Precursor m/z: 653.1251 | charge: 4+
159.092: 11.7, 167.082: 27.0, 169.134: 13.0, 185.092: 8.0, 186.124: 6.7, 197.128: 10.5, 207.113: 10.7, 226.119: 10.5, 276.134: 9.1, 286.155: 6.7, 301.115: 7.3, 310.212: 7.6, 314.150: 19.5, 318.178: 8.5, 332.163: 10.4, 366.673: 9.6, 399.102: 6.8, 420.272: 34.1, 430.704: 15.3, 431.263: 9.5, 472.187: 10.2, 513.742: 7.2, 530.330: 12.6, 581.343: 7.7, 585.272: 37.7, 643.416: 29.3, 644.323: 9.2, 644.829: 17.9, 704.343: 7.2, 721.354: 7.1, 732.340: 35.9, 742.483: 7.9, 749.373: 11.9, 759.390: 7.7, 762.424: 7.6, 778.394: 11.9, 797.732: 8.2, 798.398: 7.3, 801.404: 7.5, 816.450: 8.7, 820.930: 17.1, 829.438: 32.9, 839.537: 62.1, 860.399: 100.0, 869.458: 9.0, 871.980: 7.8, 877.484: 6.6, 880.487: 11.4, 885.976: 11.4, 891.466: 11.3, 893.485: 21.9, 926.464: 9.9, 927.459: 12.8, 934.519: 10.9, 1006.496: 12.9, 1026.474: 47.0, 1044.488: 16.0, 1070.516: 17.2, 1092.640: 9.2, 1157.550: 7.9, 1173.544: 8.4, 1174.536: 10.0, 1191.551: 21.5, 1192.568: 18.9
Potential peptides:
- [+57.0215]-NELHNLLDKPQLQGIPVLVLGNK (confidence 35%)
- NE[+57.0215]LHNLLDKPQLQGIPVLVLGNK (confidence 30%)
Too few site-determining ions to place the modification firmly.
Peak assignments under the best match: 276.134 = b4²⁺, 301.115 = b2, 310.212 = IPV internal, 318.178 = y3, 420.272 = y8²⁺, 431.263 = y4, 530.330 = y5, 643.416 = y6, 742.483 = y7, 778.394 = b6, 820.930 = b14-NH3²⁺, 829.438 = b14²⁺, 839.537 = y8, 885.976 = b15²⁺, 891.466 = b7, 1006.496 = b8

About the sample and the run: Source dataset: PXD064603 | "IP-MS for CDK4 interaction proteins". This one is from Homo sapiens. Flag immunoprecipitation-mass spectrometry was used to find proteins that interact with CDK4, seeking deubiquitinases that control CDK4 stability. HEK-293T cells were transfected with Flag-tagged CDK4 or an empty Flag vector and the anti-Flag pull-downs were compared. Proteins were subjected to digestion with trypsin. The mass spectrometer used was Orbitrap Fusion Lumos, with HCD as the fragmentation method.